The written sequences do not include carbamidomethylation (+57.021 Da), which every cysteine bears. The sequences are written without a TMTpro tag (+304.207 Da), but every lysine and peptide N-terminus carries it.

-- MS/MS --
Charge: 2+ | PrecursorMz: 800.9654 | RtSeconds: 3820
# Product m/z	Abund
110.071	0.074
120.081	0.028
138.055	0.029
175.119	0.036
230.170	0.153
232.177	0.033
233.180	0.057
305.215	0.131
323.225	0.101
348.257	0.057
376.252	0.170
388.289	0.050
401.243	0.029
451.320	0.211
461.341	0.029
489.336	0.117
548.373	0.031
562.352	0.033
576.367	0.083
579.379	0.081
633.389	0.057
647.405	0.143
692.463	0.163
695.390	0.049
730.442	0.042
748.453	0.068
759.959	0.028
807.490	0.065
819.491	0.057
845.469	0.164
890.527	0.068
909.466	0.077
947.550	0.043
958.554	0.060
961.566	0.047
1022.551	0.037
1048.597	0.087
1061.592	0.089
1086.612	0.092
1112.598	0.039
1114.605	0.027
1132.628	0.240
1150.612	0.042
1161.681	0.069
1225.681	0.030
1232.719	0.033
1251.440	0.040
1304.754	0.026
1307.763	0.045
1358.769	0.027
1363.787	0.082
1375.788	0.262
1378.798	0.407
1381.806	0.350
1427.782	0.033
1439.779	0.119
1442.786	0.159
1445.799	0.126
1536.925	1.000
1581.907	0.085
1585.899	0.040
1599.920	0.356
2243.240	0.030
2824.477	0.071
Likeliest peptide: ALSAM[+15.9949]DLQK
Chance of being right: 99%
PTMs: oxidation on M5; Measured neutral mass: 1599.916 Da
Explained peaks: {"305.215": "tag ion", "348.257": "a1", "376.252": "b1", "451.320": "y1", "461.341": "a2", "489.336": "b2", "548.373": "a3", "562.352": "y2-NH3", "576.367": "b3", "579.379": "y2", "647.405": "b4", "692.463": "y3", "730.442": "b5-CH4SO", "807.490": "y4", "845.469": "b6-CH4SO", "890.527": "y5-CH4SO", "909.466": "b6", "958.554": "b7-CH4SO", "961.566": "y6-CH4SO", "1022.551": "b7", "1048.597": "y7-CH4SO", "1086.612": "b8-CH4SO", "1112.598": "y7", "1150.612": "b8", "1161.681": "y8-CH4SO", "1225.681": "y8"}

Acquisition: Sample: Rattus norvegicus. Recorded for this sample: material: hippocampus; time: young adult (8 weeks old at start); tmt mix: ethanol gavage and water gavage rats; fraction: 6. Protein digestion was performed with trypsin. The instrument was Q Exactive HF.